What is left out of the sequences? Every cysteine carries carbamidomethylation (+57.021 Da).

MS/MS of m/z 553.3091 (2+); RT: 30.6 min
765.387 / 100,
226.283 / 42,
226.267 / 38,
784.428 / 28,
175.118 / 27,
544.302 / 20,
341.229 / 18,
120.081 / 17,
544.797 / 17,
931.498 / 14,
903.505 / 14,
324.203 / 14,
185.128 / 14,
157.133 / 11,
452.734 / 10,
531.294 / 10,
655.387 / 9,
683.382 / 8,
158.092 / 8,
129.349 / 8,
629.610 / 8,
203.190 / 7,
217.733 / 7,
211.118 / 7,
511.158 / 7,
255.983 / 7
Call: LARPSSATFR
Confidence in the match: 99%
Other candidates: none found
Modifications: none | Calculated monoisotopic mass: 1104.6040 Da | Backbone bonds with an ion: 5 of 9 | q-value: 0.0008 | Source protein: 60S ribosomal protein L18a (CHLRE_01g047750v5, A8HN50) | Protein positions: 160-169 | Species: Chlamydomonas reinhardtii | Order taken from the database: L1-A2, P4-A7
Ions assigned: 120.08 is imm F; 157.13 is a2+; 158.09 is y1-NH3+; 175.12 is y1+; 185.13 is b2+; 324.20 is b3-NH3+; 341.23 is b3+; 452.73 is y8-NH3++; 544.30 is prec-H2O++; 544.80 is prec-NH3++; 655.39 is a7+; 683.38 is b7+; 765.39 is y7+; 784.43 is b8+; 903.51 is a9+; 931.50 is b9+

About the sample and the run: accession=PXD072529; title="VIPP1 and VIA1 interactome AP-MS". Organisms in this study: Synechocystis sp. PCC 6803 and Chlamydomonas reinhardtii. Recorded for this sample: extract: co-immunoprecipitation eluate, in-gel trypsin digest. Enzyme: trypsin. The technique used to fragment the peptides was HCD.